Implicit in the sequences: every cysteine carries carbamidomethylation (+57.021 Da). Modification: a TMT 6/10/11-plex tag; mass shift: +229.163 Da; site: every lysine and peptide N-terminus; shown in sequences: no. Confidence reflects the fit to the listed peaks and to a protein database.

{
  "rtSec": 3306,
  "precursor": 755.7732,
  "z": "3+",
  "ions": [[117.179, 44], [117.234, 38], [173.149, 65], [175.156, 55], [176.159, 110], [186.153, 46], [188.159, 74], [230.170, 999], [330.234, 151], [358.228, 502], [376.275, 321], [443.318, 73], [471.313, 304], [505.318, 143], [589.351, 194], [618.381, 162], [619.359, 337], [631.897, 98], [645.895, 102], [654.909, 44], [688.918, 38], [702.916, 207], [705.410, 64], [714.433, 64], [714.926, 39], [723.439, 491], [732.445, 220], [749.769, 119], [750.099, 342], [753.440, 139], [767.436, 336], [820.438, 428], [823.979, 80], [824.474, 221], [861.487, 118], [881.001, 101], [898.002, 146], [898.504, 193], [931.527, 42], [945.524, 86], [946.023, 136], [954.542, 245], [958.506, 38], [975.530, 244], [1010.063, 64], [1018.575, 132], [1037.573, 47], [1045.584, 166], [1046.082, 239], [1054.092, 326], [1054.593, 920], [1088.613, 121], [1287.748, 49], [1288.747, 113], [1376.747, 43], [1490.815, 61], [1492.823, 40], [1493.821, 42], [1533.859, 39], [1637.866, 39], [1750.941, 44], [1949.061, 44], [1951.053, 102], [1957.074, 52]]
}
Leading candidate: QLFSDKLNEINEK, 99%
Mods: only the fixed ones | Molecular formula: C93[13C]12H172N21[15N]3O30 | Calculated mass: 2264.2985 Da | Source protein: Carbamoyl-phosphate synthase [ammonia], mitochondrial (Cps1, Q8C196) | Position in protein: 548-560 | Measured neutral mass: 2264.298 Da | Order taken from the database: none
Ion assignments:
ion	m/z
intact tag	230.170
b1	358.228
y8^2+	723.439
b5	820.438
prec-NH3^3+	750.099
y3	619.359
b9^2+	767.436
y1	376.275
b2	471.313
y12^2+	954.542
y6	975.530
y10^2+	824.474
y4	732.445
b8^2+	702.916
b6^2+	589.351
y11^2+ isotope	898.504
b3	618.381
a1	330.234
y11^2+	898.002
y2	505.318
y12-NH3^2+	946.023
y7	1088.613
prec-H2O^3+	749.769
y5	861.487
b7^2+	645.895
b11^2+	881.001
b12^2+	945.524
b10^2+	823.979
a2	443.318
y4-H2O	714.433
b4	705.410
y8-NH3^2+	714.926
b9	1533.859
y6-NH3	958.506

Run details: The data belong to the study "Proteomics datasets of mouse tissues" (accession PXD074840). Biological source: Mus musculus. Sample conditions: strain: C57BL/6N; sex: male and female mixed in TMT set. The sample was digested using trypsin. The fragmentation method was HCD, and the measurements were made on Orbitrap Exploris 240.